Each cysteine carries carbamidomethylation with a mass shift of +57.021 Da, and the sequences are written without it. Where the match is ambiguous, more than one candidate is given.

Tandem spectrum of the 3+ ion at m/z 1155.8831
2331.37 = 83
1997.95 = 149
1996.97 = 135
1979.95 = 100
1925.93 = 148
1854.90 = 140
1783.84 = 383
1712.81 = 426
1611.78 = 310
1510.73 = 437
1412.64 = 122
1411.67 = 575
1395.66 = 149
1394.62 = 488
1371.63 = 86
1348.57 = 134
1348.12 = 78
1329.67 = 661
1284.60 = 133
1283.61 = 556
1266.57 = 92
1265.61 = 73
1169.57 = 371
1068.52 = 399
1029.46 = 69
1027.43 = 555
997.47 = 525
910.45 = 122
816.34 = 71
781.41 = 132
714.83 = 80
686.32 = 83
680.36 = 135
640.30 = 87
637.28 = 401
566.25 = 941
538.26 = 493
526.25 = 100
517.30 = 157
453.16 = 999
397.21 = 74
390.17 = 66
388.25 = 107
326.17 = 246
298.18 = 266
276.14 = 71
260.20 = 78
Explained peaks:
ion	m/z
y2	260.20
int FQ	276.14
int PDL	326.17
y3	388.25
int NFQ	390.17
int PDLA	397.21
b4	453.16
y4	517.30
y9-NH3^2	526.25
a5	538.26
b5	566.25
b6	637.28
int PDLAEN	640.30
y5	680.36
y6	781.41
y7	910.45
y8	997.47
b9	1027.43
y9	1068.52
y10	1169.57
y11-H2O	1265.61
y11-NH3	1266.57
y11	1283.61
y11 iso1	1284.60
y12-NH3	1394.62
y12	1411.67
y13	1510.73
y15	1712.81
y16	1783.84
y18	1925.93
y19-NH3	1979.95
y19	1996.97
y19 iso1	1997.95
Ranked matches:
  [Gln->pyro-Glu]-QEPDLAENFQNTVAAAATTVQNTASETYEQLK - 99%
PTMs: cyclisation to pyroglutamate on the N-terminus; Chemical formula: C148H229N39O57; Theoretical neutral mass: 3464.6220 Da; Share of listed intensity explained: 81%; Bond coverage: 20 of 31; From protein: MSP domain-containing protein (SMACR_05523, A0A8S9A087); Observed mass: 3464.627 Da; Stretches of unproven order: Q1-D4, E7-F9, Q10-V13, L31-K32

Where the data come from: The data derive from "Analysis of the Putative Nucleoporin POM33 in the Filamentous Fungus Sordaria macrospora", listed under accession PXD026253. Taxon: Sordaria macrospora. Peptides were produced with trypsin as the protease. What were the spectra measured on? Q Exactive HF. Fragment peaks have been charge-reduced to 1+ wherever their charge could be determined.